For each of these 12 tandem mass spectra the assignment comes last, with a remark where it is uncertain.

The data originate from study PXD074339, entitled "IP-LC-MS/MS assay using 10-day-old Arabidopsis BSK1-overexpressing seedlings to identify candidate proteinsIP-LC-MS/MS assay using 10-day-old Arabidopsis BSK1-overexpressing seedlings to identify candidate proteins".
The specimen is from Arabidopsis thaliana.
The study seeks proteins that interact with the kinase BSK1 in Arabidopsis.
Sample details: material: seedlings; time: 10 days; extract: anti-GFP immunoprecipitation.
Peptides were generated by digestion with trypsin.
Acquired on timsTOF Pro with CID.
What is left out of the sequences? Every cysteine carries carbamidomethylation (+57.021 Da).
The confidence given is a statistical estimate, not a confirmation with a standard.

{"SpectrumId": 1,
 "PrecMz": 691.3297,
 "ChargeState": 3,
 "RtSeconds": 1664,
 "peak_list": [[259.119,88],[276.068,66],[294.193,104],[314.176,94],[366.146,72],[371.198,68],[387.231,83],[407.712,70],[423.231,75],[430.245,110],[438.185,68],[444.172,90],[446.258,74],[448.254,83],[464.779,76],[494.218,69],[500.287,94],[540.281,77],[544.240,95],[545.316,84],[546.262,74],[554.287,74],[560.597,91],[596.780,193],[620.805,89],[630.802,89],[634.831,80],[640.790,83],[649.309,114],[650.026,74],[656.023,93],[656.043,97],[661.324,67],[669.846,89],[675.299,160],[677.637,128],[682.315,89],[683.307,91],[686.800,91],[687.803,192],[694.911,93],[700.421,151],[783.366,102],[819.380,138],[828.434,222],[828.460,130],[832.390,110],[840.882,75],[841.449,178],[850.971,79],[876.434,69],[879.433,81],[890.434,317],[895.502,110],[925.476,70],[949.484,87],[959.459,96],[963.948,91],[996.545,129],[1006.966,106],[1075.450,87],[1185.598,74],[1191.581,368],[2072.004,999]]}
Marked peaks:
m/z 700.421: y6
m/z 620.805: y11^2+
m/z 500.287: b4
m/z 686.800: b12^2+
m/z 2072.004: parent
First choice: RTEITCAACDGHLGHVFK
P(correct): 60%
Precursor neutral mass: 2070.967 Da

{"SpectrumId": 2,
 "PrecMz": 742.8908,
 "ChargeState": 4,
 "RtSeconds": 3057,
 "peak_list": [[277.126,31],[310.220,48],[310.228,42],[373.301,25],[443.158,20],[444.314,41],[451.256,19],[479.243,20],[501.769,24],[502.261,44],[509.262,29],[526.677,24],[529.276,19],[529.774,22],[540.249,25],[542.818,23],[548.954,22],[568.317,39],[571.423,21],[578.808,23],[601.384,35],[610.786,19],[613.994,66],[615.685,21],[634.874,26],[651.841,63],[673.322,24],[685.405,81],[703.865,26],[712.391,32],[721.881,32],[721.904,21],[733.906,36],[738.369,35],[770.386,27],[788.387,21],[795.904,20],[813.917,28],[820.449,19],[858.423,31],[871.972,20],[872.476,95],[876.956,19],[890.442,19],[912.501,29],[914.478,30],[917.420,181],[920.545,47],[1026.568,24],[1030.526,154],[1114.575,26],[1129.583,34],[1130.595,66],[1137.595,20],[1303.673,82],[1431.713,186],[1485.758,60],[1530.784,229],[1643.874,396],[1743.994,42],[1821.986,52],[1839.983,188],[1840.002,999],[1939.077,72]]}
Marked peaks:
m/z 444.314: y3
m/z 529.774: y9^2+
m/z 651.841: y11^2+
m/z 1431.713: y12
m/z 1530.784: y13
m/z 1643.874: y14
m/z 871.972: y15^2+
m/z 1839.983: y16
m/z 613.994: y16^3+
m/z 1939.077: y17
m/z 1026.568: y18^2+
m/z 788.387: b8
m/z 917.420: b9
m/z 1030.526: b10
m/z 1129.583: b11
m/z 1137.595: y10-H2O
m/z 813.917: y14-NH3^2+
m/z 1821.986: y16-H2O
m/z 568.317: b6-H2O
m/z 770.386: b8-H2O
m/z 540.249: int(PNQAE)
First choice: LGTGKESDELVPVLVEFPNQAEGDRIR
P(correct): 90%
Share of listed intensity explained: 44%
Bonds covered: 11 of 26
Precursor neutral mass: 2967.534 Da
Residues the ladder does not order: L1-D8, F17-P18, N19-D24, R25-R27

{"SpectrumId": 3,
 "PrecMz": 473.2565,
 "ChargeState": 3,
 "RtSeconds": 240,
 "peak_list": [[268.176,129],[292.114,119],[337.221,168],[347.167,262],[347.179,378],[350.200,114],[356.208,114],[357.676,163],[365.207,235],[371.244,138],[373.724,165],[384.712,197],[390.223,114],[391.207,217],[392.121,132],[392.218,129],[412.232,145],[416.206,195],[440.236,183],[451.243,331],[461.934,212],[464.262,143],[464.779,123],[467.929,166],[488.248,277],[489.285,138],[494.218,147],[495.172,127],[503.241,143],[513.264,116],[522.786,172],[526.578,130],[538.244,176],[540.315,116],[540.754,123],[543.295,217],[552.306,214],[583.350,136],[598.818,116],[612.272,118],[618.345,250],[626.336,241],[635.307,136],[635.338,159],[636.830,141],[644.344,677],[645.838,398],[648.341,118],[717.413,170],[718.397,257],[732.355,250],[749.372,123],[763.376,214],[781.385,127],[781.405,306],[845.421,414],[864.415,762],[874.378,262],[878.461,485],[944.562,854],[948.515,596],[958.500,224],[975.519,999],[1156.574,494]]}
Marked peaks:
m/z 644.344: y6
m/z 781.405: y7
m/z 391.207: y7^2+
m/z 878.461: y8
m/z 975.519: y9
m/z 552.306: y10^2+
m/z 540.315: b5
m/z 626.336: y6-H2O
m/z 958.500: y9-NH3
m/z 543.295: y10-H2O^2+
m/z 636.830: y12-NH3^2+
First choice: KGEKPPHGTQNPK
P(correct): 90%
Share of listed intensity explained: 25%
Bonds covered: 5 of 12
Precursor neutral mass: 1416.748 Da
Residues the ladder does not order: K1-E3, G8-K13

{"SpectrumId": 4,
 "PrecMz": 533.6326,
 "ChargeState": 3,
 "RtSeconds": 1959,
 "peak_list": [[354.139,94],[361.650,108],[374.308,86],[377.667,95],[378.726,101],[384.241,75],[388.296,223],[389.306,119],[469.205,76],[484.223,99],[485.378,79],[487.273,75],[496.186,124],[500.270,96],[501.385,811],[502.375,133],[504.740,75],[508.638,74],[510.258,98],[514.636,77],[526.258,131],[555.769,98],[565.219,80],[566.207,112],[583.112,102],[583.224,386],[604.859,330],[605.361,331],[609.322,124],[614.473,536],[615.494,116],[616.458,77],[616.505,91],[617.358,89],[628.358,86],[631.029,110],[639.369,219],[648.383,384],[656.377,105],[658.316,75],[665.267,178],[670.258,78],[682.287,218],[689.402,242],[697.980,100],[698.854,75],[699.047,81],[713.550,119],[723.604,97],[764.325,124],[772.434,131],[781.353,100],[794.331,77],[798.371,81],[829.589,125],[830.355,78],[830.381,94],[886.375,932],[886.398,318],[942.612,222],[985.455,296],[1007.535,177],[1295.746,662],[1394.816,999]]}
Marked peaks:
m/z 388.296: y3
m/z 501.385: y4
m/z 614.473: y5
m/z 942.612: y8
m/z 604.859: y10^2+
m/z 1295.746: y11
m/z 648.383: y11^2+
m/z 1394.816: y12
m/z 514.636: y13^3+
m/z 886.375: b8
m/z 985.455: b9
m/z 639.369: y11-H2O^2+
m/z 689.402: y12-NH3^2+
m/z 510.258: b5-H2O
m/z 377.667: b7-NH3^2+
m/z 484.223: b9-H2O^2+
m/z 496.186: int(HEND)
m/z 605.361: y10^2+ isotope
First choice: GFVSHENDVILLKK
P(correct): 99%
Share of listed intensity explained: 56%
Bonds covered: 9 of 13
Precursor neutral mass: 1597.876 Da
Residues the ladder does not order: H5-E6, N7-D8, L12-K14

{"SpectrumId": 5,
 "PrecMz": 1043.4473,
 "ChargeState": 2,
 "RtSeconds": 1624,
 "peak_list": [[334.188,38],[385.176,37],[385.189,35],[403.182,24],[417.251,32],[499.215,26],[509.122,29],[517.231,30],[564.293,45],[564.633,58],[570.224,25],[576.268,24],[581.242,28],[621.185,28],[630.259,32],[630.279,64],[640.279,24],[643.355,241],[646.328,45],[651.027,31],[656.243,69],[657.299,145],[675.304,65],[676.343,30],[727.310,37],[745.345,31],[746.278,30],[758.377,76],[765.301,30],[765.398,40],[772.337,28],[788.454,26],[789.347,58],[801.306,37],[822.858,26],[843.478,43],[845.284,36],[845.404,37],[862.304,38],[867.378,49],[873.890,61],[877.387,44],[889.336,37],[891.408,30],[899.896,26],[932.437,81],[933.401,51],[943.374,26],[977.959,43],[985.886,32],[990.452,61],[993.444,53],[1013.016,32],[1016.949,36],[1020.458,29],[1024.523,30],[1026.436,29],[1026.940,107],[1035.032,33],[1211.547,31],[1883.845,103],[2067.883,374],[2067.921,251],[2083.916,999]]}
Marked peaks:
m/z 417.251: y3
m/z 643.355: y5
m/z 758.377: y6
m/z 845.404: y7
m/z 932.437: y8
m/z 1883.845: y17
m/z 517.231: b5
m/z 675.304: b7
m/z 789.347: b8
m/z 640.279: y11-H2O^2+
m/z 385.176: b4-H2O
First choice: DSSLNSANSDYSSDPELER
P(correct): 90%
Share of listed intensity explained: 18%
Bonds covered: 9 of 18
Organism: Arabidopsis thaliana
Precursor neutral mass: 2084.880 Da
Residues the ladder does not order: D1-S2, S3-N5, S6-A7, S9-Y11, P15-E16, L17-R19

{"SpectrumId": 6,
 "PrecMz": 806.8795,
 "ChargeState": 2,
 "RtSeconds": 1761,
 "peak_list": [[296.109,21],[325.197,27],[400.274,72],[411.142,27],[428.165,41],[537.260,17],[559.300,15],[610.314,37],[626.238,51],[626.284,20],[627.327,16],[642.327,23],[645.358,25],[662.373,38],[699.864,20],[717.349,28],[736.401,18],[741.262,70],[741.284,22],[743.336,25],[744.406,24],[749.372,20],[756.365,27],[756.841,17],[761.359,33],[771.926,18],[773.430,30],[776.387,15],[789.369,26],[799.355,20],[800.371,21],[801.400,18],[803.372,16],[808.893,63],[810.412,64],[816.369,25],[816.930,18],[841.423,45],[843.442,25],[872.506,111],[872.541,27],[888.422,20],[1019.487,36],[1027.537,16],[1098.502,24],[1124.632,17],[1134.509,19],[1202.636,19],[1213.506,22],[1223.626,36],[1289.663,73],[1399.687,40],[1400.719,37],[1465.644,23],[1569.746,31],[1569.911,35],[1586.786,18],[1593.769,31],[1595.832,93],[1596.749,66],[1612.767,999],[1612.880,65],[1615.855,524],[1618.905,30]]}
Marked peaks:
m/z 400.274: y3
m/z 662.373: y5
m/z 872.506: y7
m/z 1202.636: y10
m/z 1289.663: y11
m/z 411.142: b3
m/z 626.238: b5
m/z 741.262: b6
m/z 1213.506: b10
m/z 296.109: a2
m/z 1612.767: parent
First choice: CYSQSDPIFDPRK
P(correct): 90%
Share of listed intensity explained: 42%
Bonds covered: 6 of 12
Precursor neutral mass: 1611.744 Da
Residues the ladder does not order: C1-Y2, Q4-S5, P7-I8, F9-D10, P11-K13

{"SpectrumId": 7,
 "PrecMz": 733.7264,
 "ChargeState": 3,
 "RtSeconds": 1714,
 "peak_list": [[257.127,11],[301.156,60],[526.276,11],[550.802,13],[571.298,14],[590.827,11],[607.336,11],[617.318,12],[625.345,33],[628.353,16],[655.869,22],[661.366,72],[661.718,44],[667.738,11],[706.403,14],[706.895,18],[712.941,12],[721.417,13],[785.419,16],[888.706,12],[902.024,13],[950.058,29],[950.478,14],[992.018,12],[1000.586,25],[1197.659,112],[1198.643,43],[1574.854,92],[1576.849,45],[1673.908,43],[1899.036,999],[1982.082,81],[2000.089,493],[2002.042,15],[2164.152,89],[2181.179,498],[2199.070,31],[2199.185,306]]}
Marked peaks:
m/z 550.802: y9^2+
m/z 1197.659: y10
m/z 655.869: y11^2+
m/z 706.403: y12^2+
m/z 1574.854: y13
m/z 1673.908: y14
m/z 1899.036: y16
m/z 2000.089: y17
m/z 301.156: b3
m/z 526.276: b5
m/z 625.345: b6
m/z 590.827: y10-NH3^2+
m/z 1982.082: y17-H2O
m/z 992.018: y17-NH3^2+
m/z 607.336: b6-H2O
m/z 2199.185: parent
First choice: AQTPQVYTIPPPREQMSKK
P(correct): 90%
Share of listed intensity explained: 69%
Bonds covered: 8 of 18
Precursor neutral mass: 2198.157 Da
Residues the ladder does not order: A1-Q2, P4-Q5, P11-K19

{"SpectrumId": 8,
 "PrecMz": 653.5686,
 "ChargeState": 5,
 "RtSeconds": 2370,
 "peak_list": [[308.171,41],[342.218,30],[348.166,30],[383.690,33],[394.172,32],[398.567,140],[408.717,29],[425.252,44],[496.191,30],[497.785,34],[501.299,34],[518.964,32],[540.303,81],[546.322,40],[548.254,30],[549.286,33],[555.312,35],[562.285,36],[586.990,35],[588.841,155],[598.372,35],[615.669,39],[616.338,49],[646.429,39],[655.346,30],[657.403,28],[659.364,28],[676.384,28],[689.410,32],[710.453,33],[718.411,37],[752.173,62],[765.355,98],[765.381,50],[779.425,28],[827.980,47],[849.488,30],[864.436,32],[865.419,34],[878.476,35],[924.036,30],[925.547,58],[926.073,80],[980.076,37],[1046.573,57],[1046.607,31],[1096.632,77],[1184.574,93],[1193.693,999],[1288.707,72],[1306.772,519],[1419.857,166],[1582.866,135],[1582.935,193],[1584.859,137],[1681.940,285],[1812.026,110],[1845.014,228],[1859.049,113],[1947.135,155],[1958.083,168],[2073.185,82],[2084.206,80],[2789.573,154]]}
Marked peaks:
m/z 1096.632: y9
m/z 1193.693: y10
m/z 398.567: y10^3+
m/z 1306.772: y11
m/z 1419.857: y12
m/z 1582.935: y13
m/z 925.547: y16^2+
m/z 1947.135: y17
m/z 2084.206: y18
m/z 408.717: b7^2+
m/z 659.364: b11^2+
m/z 1582.866: b14
m/z 1681.940: b15
m/z 1845.014: b16
m/z 615.669: b16^3+
m/z 1958.083: b17
m/z 540.303: y9-NH3^2+
m/z 588.841: y10-NH3^2+
m/z 657.403: int(PAVYLL)
First choice: FISKPNEVHKHPPAVYLLPPAREQLNLR
P(correct): 90%
Share of listed intensity explained: 61%
Bonds covered: 10 of 27
Precursor neutral mass: 3262.807 Da
Residues the ladder does not order: F1-E7, V8-K10, P13-A14, P20-R28

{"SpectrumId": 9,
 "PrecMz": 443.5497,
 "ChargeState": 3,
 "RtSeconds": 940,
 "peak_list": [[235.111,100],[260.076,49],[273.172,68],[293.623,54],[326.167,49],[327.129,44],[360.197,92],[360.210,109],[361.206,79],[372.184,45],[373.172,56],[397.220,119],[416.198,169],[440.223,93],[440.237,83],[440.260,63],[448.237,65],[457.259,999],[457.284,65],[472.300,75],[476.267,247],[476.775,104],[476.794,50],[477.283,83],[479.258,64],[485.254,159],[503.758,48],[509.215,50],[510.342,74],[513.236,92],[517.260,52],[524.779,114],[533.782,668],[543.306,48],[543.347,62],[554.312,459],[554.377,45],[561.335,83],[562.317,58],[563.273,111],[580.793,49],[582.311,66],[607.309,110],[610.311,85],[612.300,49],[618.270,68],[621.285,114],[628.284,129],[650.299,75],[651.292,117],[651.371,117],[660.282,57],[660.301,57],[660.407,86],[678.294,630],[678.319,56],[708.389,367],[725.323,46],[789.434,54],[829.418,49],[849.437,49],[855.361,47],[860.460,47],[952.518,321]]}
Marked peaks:
m/z 457.259: y5
m/z 554.312: y6
m/z 651.371: y7
m/z 708.389: y8
m/z 476.267: y10^2+
m/z 533.782: y11^2+
m/z 678.294: b6
m/z 524.779: y11-H2O^2+
m/z 660.282: b6-H2O
m/z 235.111: a2
m/z 650.299: a6
m/z 416.198: int(DSRG)
First choice: DFDSRGPPPGAGR
P(correct): 99%
Share of listed intensity explained: 50%
Bonds covered: 6 of 12
Precursor neutral mass: 1327.627 Da
Residues the ladder does not order: D1-F2, S4-R5, P9-R13

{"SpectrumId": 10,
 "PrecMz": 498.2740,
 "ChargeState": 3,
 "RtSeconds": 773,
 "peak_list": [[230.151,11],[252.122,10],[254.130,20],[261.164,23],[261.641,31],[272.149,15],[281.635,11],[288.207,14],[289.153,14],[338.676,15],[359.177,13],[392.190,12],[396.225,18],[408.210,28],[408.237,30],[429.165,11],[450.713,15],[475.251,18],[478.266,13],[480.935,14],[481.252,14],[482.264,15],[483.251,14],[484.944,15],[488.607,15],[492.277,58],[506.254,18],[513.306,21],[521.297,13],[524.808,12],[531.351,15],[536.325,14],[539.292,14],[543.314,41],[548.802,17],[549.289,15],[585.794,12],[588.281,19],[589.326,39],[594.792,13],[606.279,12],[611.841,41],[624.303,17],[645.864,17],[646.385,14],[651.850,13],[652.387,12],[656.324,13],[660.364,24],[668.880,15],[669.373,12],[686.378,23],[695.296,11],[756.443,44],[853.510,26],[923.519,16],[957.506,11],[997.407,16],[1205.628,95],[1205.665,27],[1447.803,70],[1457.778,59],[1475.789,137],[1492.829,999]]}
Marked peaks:
m/z 288.207: y2
m/z 543.314: y9^2+
m/z 611.841: y10^2+
m/z 408.210: b3
m/z 1205.628: b10
m/z 513.306: y4-NH3
m/z 756.443: y6-NH3
m/z 853.510: y7-NH3
m/z 1205.665: y10-NH3
m/z 254.130: b2-NH3
m/z 606.279: b5-NH3
m/z 492.277: parent-H2O^3+
m/z 1492.829: parent
First choice: NRHNTPSRLELR
P(correct): 90%
Share of listed intensity explained: 58%
Bonds covered: 3 of 11
Organism: Arabidopsis thaliana
Precursor neutral mass: 1491.800 Da
Residues the ladder does not order: N1-R2, N4-E10, L11-R12

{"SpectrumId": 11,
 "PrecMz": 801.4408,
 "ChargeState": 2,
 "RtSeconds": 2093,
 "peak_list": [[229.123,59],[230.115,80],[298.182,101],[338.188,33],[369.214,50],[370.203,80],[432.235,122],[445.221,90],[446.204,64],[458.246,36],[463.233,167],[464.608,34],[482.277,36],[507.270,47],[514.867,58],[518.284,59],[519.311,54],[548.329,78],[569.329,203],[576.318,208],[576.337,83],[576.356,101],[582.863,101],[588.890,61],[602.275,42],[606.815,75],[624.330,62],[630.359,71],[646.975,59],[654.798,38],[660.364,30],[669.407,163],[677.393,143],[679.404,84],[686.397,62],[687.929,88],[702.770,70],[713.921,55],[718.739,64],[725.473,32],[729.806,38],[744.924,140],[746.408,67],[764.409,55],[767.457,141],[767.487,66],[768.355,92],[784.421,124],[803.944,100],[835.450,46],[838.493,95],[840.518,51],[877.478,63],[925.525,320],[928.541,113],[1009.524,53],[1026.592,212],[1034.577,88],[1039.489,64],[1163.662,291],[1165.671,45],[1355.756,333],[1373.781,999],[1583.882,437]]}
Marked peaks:
m/z 482.277: y4
m/z 767.457: y7
m/z 838.493: y8
m/z 925.525: y9
m/z 1026.592: y10
m/z 1373.781: y13
m/z 229.123: b2
m/z 576.318: b5
m/z 764.409: b7
m/z 835.450: b8
m/z 630.359: y12-NH3^2+
m/z 1355.756: y13-H2O
m/z 298.182: a3
m/z 463.233: int(DPLH)
First choice: IDPLHTSAVVSLHGR
P(correct): 80%
Other contenders: IDPHLTSAVVSLHGR 10%
Two adjacent residues could be the other way round.
Precursor neutral mass: 1600.867 Da

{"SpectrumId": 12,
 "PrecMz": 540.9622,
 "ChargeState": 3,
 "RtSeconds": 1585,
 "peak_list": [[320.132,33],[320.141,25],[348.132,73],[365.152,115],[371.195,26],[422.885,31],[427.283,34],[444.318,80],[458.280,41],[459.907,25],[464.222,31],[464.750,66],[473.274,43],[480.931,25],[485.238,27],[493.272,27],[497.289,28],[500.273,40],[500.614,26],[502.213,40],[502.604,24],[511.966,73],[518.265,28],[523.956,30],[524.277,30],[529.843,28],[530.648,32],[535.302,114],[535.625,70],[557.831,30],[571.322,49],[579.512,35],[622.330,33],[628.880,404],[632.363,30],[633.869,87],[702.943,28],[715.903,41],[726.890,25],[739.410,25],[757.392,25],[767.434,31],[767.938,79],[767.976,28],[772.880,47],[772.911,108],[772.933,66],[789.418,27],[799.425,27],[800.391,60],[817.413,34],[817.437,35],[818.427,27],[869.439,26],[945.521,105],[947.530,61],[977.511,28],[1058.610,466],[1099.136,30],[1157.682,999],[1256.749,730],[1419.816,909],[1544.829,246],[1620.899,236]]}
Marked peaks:
m/z 945.521: y7
m/z 1058.610: y8
m/z 1157.682: y9
m/z 1256.749: y10
m/z 628.880: y10^2+
m/z 1419.816: y11
m/z 767.434: y12^2+
m/z 365.152: b3
m/z 464.222: b4
m/z 427.283: y3-NH3
m/z 799.425: y6-H2O
m/z 464.750: y7-NH3^2+
m/z 1620.899: parent
First choice: SNYVVLKEEDIRR
P(correct): 99%
Share of listed intensity explained: 64%
Bonds covered: 6 of 12
Organism: Arabidopsis thaliana
Precursor neutral mass: 1619.865 Da
Residues the ladder does not order: K7-R13